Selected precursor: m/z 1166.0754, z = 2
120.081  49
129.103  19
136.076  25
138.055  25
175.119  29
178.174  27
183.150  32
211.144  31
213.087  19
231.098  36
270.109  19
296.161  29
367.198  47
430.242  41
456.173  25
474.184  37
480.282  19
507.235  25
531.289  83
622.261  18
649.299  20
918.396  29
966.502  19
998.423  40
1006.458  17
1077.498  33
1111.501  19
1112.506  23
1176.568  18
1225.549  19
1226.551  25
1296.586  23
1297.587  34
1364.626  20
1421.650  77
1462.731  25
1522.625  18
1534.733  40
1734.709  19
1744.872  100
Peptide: TEGADIPIIGGMVAAW(diox)ADTPSAR [strong]
Mods: dioxidation on W16
Formula: C100H159N27O35S
Mass error: +6.4 ppm
Share of listed intensity explained: 55%
Bond coverage: 12 of 22
Stretches of unproven order: T1-E2, G3-D5, P7-I8, G11-M12, A15-D18, P20-A22
Peak labels:
y(17)	1744.87
y(5)	531.29
y(14)	1421.65
y(4)	430.24
y(15)	1534.73
b(5)	474.18
b(2)	231.10
y(10)	1077.50
internal IP-CO	183.15
internal IP	211.14
y(8)-NH3	918.40
y(1)	175.12
b(5)-H2O	456.17
y(13)	1364.63
b(3)-H2O	270.11
b(2)-H2O	213.09
y(11)	1176.57
y(9)	1006.46

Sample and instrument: For digestion, trypsin was used. The mass spectrometer used was Orbitrap Fusion Lumos, with HCD as the fragmentation method.